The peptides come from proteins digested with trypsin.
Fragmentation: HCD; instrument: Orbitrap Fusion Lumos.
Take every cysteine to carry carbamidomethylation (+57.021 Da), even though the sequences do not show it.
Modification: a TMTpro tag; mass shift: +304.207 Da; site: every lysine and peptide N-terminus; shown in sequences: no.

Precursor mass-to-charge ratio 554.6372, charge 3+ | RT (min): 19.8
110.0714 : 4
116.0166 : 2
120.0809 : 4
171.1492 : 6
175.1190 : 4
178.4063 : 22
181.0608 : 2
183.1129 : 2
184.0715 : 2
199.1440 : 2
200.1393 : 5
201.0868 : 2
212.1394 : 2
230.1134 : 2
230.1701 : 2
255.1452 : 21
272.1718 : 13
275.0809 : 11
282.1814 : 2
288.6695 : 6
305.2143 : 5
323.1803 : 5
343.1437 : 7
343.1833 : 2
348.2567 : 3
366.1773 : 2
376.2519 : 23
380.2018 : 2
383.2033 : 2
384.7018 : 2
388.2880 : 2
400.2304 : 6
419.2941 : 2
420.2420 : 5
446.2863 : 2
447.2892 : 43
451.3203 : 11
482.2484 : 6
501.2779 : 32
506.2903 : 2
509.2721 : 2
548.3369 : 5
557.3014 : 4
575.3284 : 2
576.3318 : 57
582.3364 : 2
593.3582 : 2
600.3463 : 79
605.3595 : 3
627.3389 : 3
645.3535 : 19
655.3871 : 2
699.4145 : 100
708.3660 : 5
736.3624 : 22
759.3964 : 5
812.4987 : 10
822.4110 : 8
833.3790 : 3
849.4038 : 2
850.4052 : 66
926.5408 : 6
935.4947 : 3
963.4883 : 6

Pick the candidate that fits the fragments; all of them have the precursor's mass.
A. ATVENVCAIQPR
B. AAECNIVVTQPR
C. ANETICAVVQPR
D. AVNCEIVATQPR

Answer B: AAECNIVVTQPR.

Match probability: 0.99
Peak labels: 171.1492: internal-VV-CO, 175.1190: y1+, 199.1440: internal-VV, 201.0868: internal-AE, 230.1134: internal-TQ, 255.1452: y2-NH3+, 272.1718: y2+, 275.0809: internal-CN, 305.2143: intact tag, 348.2567: a1+, 376.2519: b1+, 383.2033: y3-NH3+, 400.2304: y3+, 419.2941: a2+, 447.2892: b2+, 501.2779: y4+, 548.3369: a3+, 576.3318: b3+, 582.3364: y5-H2O+, 600.3463: y5+, 699.4145: y6+, 708.3660: a4+, 736.3624: b4+, 812.4987: y7+, 822.4110: a5+, 833.3790: b5-NH3+, 850.4052: b5+, 926.5408: y8+, 935.4947: a6+, 963.4883: b6+